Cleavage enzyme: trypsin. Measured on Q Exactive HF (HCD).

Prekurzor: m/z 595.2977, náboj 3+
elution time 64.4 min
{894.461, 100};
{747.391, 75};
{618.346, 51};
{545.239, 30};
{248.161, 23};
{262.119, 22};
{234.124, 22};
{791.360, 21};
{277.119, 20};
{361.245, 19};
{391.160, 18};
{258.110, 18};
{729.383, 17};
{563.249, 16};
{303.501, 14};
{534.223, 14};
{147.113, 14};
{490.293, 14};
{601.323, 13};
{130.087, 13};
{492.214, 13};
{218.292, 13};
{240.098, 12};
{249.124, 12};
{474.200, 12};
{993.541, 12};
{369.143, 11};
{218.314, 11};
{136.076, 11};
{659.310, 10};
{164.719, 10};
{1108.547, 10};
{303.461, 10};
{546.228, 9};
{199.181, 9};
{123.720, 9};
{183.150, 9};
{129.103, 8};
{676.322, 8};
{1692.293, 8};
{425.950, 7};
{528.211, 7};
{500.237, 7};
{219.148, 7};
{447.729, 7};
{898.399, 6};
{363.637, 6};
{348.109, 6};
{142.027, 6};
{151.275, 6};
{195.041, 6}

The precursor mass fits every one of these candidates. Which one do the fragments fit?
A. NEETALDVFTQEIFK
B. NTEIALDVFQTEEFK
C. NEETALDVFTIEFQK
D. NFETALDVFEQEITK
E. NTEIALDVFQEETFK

(D)

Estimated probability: 99%
Assigned peaks: 129.103: y1-H2O; 130.087: y1-NH3; 147.113: y1; 234.124: a2; 240.098: internal-EQ-H2O; 248.161: y2; 249.124: internal-FE-CO; 258.110: internal-EQ; 262.119: b2; 277.119: internal-FE; 361.245: y3; 391.160: b3; 447.729: y7²⁺; 474.200: b4-H2O; 490.293: y4; 492.214: b4; 500.237: internal-EQEI; 534.223: internal-FEQE; 545.239: b5-H2O; 546.228: b5-NH3; 563.249: b5; 601.323: y5-NH3; 618.346: y5; 659.310: b6-NH3; 729.383: y6-H2O; 747.391: y6; 791.360: b7; 894.461: y7; 993.541: y8; 1108.547: y9